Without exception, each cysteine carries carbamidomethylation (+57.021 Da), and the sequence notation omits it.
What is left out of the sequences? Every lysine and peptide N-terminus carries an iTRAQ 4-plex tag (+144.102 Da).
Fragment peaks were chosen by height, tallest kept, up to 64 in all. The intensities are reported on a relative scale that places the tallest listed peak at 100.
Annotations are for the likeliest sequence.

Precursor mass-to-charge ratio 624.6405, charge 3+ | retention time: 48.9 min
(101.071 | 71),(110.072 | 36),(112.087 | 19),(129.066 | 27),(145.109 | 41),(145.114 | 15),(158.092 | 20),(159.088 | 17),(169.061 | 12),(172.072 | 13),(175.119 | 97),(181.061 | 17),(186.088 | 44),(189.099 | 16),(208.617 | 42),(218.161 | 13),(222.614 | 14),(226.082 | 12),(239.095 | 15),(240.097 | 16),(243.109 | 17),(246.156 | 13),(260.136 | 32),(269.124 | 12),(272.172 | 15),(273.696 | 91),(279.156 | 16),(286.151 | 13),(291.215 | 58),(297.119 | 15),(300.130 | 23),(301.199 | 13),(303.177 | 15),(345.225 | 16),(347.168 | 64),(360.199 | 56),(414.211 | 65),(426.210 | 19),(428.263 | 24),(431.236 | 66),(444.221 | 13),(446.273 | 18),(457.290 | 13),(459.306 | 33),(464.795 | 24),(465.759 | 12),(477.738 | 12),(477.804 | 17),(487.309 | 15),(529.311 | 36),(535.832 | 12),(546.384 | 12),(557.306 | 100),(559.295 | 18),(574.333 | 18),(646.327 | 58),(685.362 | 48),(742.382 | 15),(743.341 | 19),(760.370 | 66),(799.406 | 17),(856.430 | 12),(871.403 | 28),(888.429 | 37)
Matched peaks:
  101.071 imm. Q
  112.087 imm. R-NH3
  129.066 int. AG
  145.109 tag ion
  158.092 y1-NH3
  172.072 int. GGG
  175.119 y1
  186.088 int. QG
  243.109 int. QN
  260.136 b1
  286.151 y2-NH3
  300.130 int. QGGG
  303.177 y2
  347.168 b2
  360.199 y3
  414.211 y4-NH3
  426.210 b3-H2O
  431.236 y4
  444.221 b3
  529.311 a4
  557.306 b4
  559.295 y5
  646.327 y6
  685.362 b5
  742.382 b6
  743.341 y7-NH3
  760.370 y7
  799.406 b7
  856.430 b8
  871.403 y8-NH3
  888.429 y8
Putative peptide: DSPLQGGGQQNSQAGQR (0.99)
Monoisotopic mass: 1870.9004 Da
Backbone bonds with an ion: 16 of 16
Neutral mass: 1870.900 Da

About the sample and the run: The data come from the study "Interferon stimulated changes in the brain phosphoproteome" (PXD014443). The sample comes from Mus musculus. Sample conditions: material: primary astrocytes; extract: singly phosphorylated peptides; fraction: 2. Cleavage enzyme: trypsin. Tandem mass spectra were obtained on Q Exactive.